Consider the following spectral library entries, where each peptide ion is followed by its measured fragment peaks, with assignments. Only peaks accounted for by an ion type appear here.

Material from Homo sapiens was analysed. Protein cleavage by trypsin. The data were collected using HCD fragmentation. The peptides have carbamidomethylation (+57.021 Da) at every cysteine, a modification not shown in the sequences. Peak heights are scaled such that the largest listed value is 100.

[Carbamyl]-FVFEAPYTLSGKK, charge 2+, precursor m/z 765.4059
120.081[39%] (F immonium)
129.103[16%] (y1-H2O+)
130.087[3%] (y1-NH3+)
136.076[7%] (Y immonium)
147.113[6%] (y1+)
163.087[61%] (a1+)
169.098[2%] (int(AP))
186.124[6%] (int(GK))
191.082[100%] (b1+)
215.140[2%] (int(TL))
219.150[24%] (int(VF-CO))
233.129[6%] (int(PY-CO))
247.145[25%] (int(VF))
249.124[13%] (int(FE-CO))
261.125[7%] (int(PY))
262.156[5%] (a2+)
273.157[6%] (int(SGK))
275.209[4%] (y2+)
277.119[41%] (int(FE))
290.151[83%] (b2+)
332.230[7%] (y3+)
344.162[10%] (int(PYT-H2O))
348.156[12%] (int(FEA))
362.172[14%] (int(PYT))
376.188[11%] (int(VFE))
386.241[3%] (int(LSGK))
401.251[2%] (y4-H2O+)
419.262[27%] (y4+)
433.210[4%] (int(APYT))
437.219[21%] (b3+)
447.226[3%] (int(VFEA))
447.260[12%] (y8++)
475.256[6%] (int(PYTL))
482.778[4%] (y9++)
532.347[12%] (y5+)
562.287[4%] (int(PYTLS))
566.263[6%] (b4+)
615.384[2%] (y6-H2O+)
633.395[21%] (y6+)
796.459[10%] (y7+)
875.502[6%] (y8-H2O+)
893.512[96%] (y8+)
946.539[5%] (y9-H2O+)
964.549[51%] (y9+)
1075.582[8%] (y10-H2O+)
1093.592[35%] (y10+)
1222.657[3%] (y11-H2O+)
1240.661[40%] (y11+)
1339.731[5%] (y12+)
Estimated confidence: secure, 99%

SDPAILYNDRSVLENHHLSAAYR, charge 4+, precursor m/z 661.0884
110.072[1%] (H immonium)
175.072[4%] (a2+)
203.067[7%] (b2+)
282.183[3%] (int(PAI))
371.158[4%] (b4+)
409.222[2%] (y3+)
484.243[3%] (b5+)
534.776[1%] (y9++)
567.291[3%] (y5+)
597.326[1%] (b6+)
610.573[58%] (y21++++)
610.823[100%] (y21++++ iso1)
611.074[67%] (y21++++ iso2)
627.987[1%] (y16+++)
680.377[3%] (y6+)
682.341[7%] (y17+++)
682.675[11%] (y17+++ iso1)
714.365[1%] (b13-NH3++)
720.036[16%] (y18+++)
757.731[13%] (y19+++)
758.065[21%] (y19+++ iso1)
781.411[8%] (y20+++)
813.762[22%] (y21+++)
817.435[2%] (y7+)
Estimated confidence: secure, 99%

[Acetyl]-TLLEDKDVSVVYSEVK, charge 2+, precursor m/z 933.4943
129.104[23%] (y1-H2O+)
130.088[12%] (y1-NH3+)
136.077[20%] (Y immonium)
147.114[29%] (y1+)
227.178[6%] (int(LL))
239.141[100%] (b2-H2O+)
243.136[12%] (int(LE))
246.184[44%] (y2+)
257.152[46%] (b2+)
342.243[19%] (a3+)
356.222[10%] (int(LLE))
357.217[11%] (y3-H2O+)
358.165[14%] (int(LED))
370.237[58%] (b3+)
375.228[10%] (y3+)
462.262[41%] (y4+)
499.281[14%] (b4+)
562.801[12%] (y10++)
614.302[9%] (b5+)
621.340[19%] (b11++)
625.326[59%] (y5+)
626.843[22%] (y11++)
684.364[9%] (y12++)
684.865[9%] (y12++ iso1)
724.397[40%] (y6+)
748.882[8%] (y13++)
805.423[27%] (y14++)
823.465[10%] (y7+)
839.416[9%] (b7-H2O+)
857.438[49%] (b7+)
861.966[19%] (y15++)
910.496[51%] (y8+)
924.493[32%] (precursor-H2O++)
956.497[28%] (b8+)
1009.566[30%] (y9+)
1025.521[13%] (b9-H2O+)
1043.538[12%] (b9+)
1106.587[16%] (y10-H2O+)
1124.591[79%] (y10+)
1142.607[25%] (b10+)
1241.661[19%] (b11+)
1252.692[31%] (y11+)
1367.720[50%] (y12+)
1496.767[50%] (y13+)
1609.859[12%] (y14+)
Estimated confidence: secure, 99%

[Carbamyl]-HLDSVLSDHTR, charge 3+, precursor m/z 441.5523
181.072[19%] (b1+)
207.116[19%] (y3++)
229.118[7%] (int(LD))
264.629[7%] (y4++)
276.166[14%] (y2+)
284.124[7%] (int(DSV-H2O))
294.155[3%] (b2+)
298.139[6%] (int(LDS-H2O))
302.133[3%] (int(DSV))
308.145[16%] (y5++)
316.151[8%] (int(LDS))
364.686[15%] (y6++)
413.224[49%] (y3+)
435.877[15%] (precursor-NH3+++)
453.207[16%] (int(LSDH))
478.203[8%] (b4-H2O+)
496.214[13%] (b4+)
515.253[6%] (y9++)
528.251[23%] (y4+)
577.270[14%] (b5-H2O+)
597.269[10%] (y5-H2O+)
615.282[100%] (y5+)
710.359[5%] (y6-H2O+)
728.359[42%] (y6+)
914.466[6%] (y8+)
Estimated confidence: secure, 99%